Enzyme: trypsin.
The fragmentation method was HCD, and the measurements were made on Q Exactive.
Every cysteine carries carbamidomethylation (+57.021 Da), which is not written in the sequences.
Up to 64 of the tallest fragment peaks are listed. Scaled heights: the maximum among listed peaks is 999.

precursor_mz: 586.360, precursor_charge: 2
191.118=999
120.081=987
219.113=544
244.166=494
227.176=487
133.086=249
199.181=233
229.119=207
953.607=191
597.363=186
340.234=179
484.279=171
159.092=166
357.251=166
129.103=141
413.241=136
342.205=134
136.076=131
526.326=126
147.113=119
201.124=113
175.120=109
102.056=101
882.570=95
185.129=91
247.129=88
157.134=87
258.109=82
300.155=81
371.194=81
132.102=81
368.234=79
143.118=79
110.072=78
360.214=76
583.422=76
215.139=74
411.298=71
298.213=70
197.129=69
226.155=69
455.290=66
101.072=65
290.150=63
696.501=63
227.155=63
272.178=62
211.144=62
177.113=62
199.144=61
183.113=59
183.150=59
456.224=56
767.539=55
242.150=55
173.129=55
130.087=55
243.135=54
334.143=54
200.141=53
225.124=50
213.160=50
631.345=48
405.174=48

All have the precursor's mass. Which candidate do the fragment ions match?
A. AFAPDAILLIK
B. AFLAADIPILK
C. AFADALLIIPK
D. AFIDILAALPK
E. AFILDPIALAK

C - AFADALLIIPK. b and y ion matches: 5 for A, 4 for B, 11 for C, 5 for D and 3 for E.

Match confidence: high
Peak identities: 191.118 is a2 | 120.081 is Imm-F | 219.113 is b2 | 244.166 is y2 | 227.176 is int. LL | 199.181 is int. LL-CO | 953.607 is y9 | 357.251 is y3 | 129.103 is y1-H2O | 413.241 is int. DALL | 147.113 is y1 | 882.570 is y8 | 185.129 is int. AL | 157.134 is int. AL-CO | 258.109 is int. ADA | 300.155 is int. DAL | 371.194 is int. ADAL | 583.422 is y5 | 411.298 is int. ALLI | 298.213 is int. ALL | 226.155 is y2-H2O | 290.150 is b3 | 696.501 is y6 | 211.144 is int. IP | 183.150 is int. IP-CO | 767.539 is y7 | 130.087 is y1-NH3 | 334.143 is int. FAD | 405.174 is b4